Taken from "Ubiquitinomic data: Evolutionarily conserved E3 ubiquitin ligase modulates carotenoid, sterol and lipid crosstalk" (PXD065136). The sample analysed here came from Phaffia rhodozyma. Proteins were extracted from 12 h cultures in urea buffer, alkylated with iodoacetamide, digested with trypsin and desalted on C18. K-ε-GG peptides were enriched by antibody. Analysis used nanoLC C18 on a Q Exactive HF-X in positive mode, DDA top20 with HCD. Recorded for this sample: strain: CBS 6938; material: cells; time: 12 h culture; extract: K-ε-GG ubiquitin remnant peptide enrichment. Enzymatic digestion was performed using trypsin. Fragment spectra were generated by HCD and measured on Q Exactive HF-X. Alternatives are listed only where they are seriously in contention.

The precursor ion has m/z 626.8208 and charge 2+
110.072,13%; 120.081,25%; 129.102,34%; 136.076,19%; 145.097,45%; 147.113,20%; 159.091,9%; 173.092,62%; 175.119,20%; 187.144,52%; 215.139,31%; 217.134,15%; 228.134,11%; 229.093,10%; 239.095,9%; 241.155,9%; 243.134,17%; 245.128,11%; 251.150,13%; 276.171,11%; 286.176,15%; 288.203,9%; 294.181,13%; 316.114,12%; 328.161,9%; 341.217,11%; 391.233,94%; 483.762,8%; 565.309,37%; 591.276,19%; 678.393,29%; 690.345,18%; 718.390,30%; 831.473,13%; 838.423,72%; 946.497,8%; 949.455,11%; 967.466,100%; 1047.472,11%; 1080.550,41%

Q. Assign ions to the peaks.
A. 175.119 is y1 +R, 288.203 is y2 +L, 565.309 is y4 +NY, 678.393 is y5 +I, 838.423 is y6 +C[Carbamidomethyl], 967.466 is y7 +E, 1080.550 is y8 +I, 173.092 is b2 +TA, 286.176 is b3 +I, 949.455 is y7-H2O, 145.097 is a2, 215.139 is int(IE-CO), 228.134 is int(IN), 243.134 is int(IE), 136.076 is Imm-Y

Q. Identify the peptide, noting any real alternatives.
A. TAIEC[Carbamidomethyl]INYLR
Est. probability: 0.99
Likely also present: FKDAEVQNDINNVPFK (3+), giving 147.113 is y1, 276.171 is b2, 294.181 is y2, 391.233 is y3, 591.276 is b5, 690.345 is b6, 718.390 is y6, 831.473 is y7, 946.497 is y8, 1047.472 is b9